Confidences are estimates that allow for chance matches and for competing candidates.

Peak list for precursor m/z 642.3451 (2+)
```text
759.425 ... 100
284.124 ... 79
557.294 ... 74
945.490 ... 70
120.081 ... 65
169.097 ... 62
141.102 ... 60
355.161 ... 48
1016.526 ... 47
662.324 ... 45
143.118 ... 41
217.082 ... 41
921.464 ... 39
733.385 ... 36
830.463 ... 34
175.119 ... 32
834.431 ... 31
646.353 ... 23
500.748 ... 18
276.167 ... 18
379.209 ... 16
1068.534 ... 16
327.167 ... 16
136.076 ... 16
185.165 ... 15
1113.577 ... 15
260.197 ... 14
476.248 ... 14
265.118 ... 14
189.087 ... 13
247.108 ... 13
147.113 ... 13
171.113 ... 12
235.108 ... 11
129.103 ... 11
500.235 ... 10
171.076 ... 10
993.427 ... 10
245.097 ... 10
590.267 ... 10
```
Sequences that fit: {"GLPADAPATTELK": "confident, 99%"}
Mods: none; Formula: C56H94N14O20; Precursor mass error: -1.0 ppm; Intensity explained: 47%; Bonds covered: 7 of 12; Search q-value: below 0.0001; Protein: Lysine--tRNA ligase (lysS, Q0RPT6); Protein positions: 569-581; Taxon: Frankia alni; Order taken from the database: G1-L2, P7-E11
Annotation: 129.103: y1-H2O | 143.118: a2 | 147.113: y1 | 171.113: b2 | 260.197: y2 | 284.124: PAD internal | 355.161: PADA internal | 500.235: PATTE internal | 557.294: y11^2 | 759.425: y7 | 830.463: y8 | 945.490: y9 | 1016.526: y10 | 1113.577: y11
Probably mixed in: TDFSTSGLAETR, charge 2, m/z 642.81; its peaks: 175.119: y1 | 217.082: b2 | 276.167: y2 | 476.248: y4 | 646.353: y6 | 733.385: y7 | 834.431: y8 | 921.464: y9 | 1068.534: y10

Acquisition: Sample: Frankia alni ACN14a. Experimental condition: strain: ACN14a. enzyme=trypsin. Instrument | Q Exactive.